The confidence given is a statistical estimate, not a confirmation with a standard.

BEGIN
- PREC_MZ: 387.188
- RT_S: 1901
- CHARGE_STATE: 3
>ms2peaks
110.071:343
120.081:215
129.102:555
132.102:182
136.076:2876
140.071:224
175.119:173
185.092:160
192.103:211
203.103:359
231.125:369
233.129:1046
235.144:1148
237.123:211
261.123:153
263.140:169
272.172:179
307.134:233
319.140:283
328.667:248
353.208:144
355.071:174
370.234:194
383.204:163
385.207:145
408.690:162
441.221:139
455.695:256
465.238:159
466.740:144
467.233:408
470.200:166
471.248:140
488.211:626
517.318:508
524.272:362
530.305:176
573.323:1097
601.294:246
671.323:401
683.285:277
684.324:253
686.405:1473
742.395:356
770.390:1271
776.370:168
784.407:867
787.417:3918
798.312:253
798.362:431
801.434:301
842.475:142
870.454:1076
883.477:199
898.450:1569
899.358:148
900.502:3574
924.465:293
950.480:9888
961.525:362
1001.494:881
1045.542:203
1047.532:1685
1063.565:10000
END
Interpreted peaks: 132.102 y1; 383.204 y3; 192.103 y3 2+; 465.238 y7 2+; 203.103 a2; 110.071 imm H; 120.081 imm F
Shortlist:
* TEFERNHNI | weak, 60%
Measured neutral mass: 1158.542 Da

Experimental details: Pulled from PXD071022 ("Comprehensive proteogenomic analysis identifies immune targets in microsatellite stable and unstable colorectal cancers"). The sample comes from Homo sapiens. Recorded for this sample: material: primary tumor tissue (large intestine); clinical group: colorectal adenocarcinoma; extract: HLA class I peptides (W6/32 immunoprecipitation). Note that the peptides were measured with no protease digestion. Source instrument: Orbitrap Ascend.